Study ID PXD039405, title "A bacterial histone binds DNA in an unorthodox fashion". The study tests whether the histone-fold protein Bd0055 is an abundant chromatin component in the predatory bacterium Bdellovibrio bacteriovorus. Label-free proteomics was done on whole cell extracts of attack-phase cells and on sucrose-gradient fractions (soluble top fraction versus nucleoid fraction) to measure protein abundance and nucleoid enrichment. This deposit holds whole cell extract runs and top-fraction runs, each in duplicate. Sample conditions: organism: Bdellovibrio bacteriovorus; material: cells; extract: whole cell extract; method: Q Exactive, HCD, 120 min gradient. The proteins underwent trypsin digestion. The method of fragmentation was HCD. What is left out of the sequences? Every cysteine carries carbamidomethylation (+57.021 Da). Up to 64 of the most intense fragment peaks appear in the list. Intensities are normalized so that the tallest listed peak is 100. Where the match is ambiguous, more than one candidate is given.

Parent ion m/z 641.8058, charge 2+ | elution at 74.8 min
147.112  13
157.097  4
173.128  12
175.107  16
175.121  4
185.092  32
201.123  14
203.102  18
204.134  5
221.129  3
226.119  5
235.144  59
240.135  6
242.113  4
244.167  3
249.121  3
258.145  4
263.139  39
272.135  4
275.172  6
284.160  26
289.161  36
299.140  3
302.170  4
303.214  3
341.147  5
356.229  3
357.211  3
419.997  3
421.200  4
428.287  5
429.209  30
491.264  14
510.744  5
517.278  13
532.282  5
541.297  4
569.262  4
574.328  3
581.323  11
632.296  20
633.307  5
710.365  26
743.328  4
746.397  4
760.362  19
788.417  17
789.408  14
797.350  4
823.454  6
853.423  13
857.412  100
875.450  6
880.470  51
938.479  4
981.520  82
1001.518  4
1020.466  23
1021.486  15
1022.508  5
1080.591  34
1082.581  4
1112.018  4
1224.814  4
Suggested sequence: VYYPQDLDNR, secure
Modified residues: none
Calculated monoisotopic mass: 1281.5990 Da
Error: -1.5 ppm
Explained intensity: 40%
Protein: tRNA pseudouridine synthase A (truA, Q6MQH6)
Residues: 249-258
Fragment assignments: 175.121 y1; 289.161 y2; 517.278 y4; 632.296 y5; 760.362 y6; 857.412 y7; 429.209 y7(2+); 1020.466 y8; 510.744 y8(2+); 263.139 b2; 272.135 y2-NH3; 743.328 y6-NH3; 633.307 b5-H2O; 235.144 a2; 341.147 int(PQD)